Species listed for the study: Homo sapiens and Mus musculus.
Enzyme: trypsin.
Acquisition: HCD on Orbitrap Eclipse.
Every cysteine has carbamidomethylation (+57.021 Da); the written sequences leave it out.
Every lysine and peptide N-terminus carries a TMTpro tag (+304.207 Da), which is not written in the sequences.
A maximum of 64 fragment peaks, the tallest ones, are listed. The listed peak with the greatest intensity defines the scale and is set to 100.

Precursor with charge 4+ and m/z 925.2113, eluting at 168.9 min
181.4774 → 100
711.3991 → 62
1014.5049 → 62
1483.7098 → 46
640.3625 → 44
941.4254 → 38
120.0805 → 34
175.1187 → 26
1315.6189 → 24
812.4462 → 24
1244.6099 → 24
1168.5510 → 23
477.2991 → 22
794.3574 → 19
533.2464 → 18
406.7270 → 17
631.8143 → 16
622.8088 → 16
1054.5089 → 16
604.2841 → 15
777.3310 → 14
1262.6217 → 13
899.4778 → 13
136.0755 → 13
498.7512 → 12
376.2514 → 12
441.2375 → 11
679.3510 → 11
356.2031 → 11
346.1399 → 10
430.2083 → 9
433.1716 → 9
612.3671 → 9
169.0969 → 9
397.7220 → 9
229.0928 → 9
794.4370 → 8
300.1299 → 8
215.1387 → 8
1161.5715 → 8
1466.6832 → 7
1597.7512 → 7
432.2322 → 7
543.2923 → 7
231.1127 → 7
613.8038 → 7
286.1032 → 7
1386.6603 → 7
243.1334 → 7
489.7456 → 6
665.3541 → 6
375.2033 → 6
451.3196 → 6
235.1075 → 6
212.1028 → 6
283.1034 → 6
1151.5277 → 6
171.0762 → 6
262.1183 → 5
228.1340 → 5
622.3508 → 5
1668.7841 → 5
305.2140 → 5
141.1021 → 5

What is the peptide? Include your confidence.
ATYATSDFTLLELNNAANPAFNLFW(kyn)AGWDR
Confidence: 90%

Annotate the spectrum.
y1 175.12 | y4 533.25 | y5 604.28 | y6 794.36 | y7 941.43 | y8 1054.51 | y9 1168.55 | y10 1315.62 | y11 1386.66 | y12 1483.71 | y13 1597.75 | y14 1668.78 | b1 376.25 | b2 477.30 | b3 640.36 | b4 711.40 | b5 812.45 | b6 899.48 | b7 1014.50 | b8 1161.57 | b9 1262.62 | y6-NH3 777.33 | y9-NH3 1151.53 | y12-NH3 1466.68 | b3-H2O 622.35 | b5-H2O 794.44 | b9-H2O 1244.61 | a3 612.37 | internal PA-CO 141.10 | internal PA 169.10 | internal NP 212.10 | internal TL 215.14 | internal LN 228.13 | internal NN 229.09 | internal YA 235.11 | internal LE 243.13 | internal FN 262.12 | internal NNA 300.13 | internal FNL 375.20 | internal NPAF 430.21 | internal PAFNL 543.29 | imm. F 120.08 | imm. Y 136.08 | whole tag 305.21